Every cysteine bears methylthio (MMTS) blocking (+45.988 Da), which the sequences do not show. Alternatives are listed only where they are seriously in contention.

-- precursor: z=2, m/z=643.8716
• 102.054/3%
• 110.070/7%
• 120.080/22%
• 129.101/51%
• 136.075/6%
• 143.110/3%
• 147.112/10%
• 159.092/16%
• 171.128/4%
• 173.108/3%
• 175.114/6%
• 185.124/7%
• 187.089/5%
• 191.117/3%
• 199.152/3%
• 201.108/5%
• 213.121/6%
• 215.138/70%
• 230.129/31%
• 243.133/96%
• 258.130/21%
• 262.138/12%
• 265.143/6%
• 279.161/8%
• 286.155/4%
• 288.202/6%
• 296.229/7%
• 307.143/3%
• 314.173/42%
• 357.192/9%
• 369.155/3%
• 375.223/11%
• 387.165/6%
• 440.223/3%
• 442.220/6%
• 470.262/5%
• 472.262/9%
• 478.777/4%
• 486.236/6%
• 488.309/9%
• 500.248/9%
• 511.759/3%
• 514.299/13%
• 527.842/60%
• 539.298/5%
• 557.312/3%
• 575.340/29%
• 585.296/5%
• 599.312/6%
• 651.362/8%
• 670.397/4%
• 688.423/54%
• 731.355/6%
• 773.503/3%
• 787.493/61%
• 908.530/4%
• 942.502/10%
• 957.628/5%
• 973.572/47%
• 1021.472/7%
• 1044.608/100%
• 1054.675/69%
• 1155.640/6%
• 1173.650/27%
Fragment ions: 147.112 (y1), 262.138 (y2), 375.223 (y3), 488.309 (y4), 575.340 (y5), 688.423 (y6), 787.493 (y7), 973.572 (y8), 1044.608 (y9), 1173.650 (y10), 243.133 (b2), 314.173 (b3), 500.248 (b4), 599.312 (b5), 129.101 (y1-H2O), 478.777 (y8-NH3^2+), 514.299 (y9-NH3^2+), 1155.640 (y10-H2O), 215.138 (a2), 286.155 (int(WV)), 357.192 (int(AWV)), 387.165 (int(Q[Deamidated]AW)), 486.236 (int(Q[Deamidated]AWV)), 159.092 (Imm-W)
Hits:
1. IQ[Deamidated]AWVLSLLDK - 99%
Modifications: deamidation on Q2
Mass error: +0.4 ppm
Share of listed intensity explained: 64%
Bonds covered: 10 of 10
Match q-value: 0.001
Taxon: Heligmosomoides polygyrus
Precursor neutral mass: 1285.729 Da
Order taken from the database: none

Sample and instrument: Origin (species): Heligmosomoides polygyrus bakeri. Sample details: material: excretory-secretory products; time: L4 stage (6 days post infection). Digested with trypsin. Acquired on LTQ Orbitrap Elite.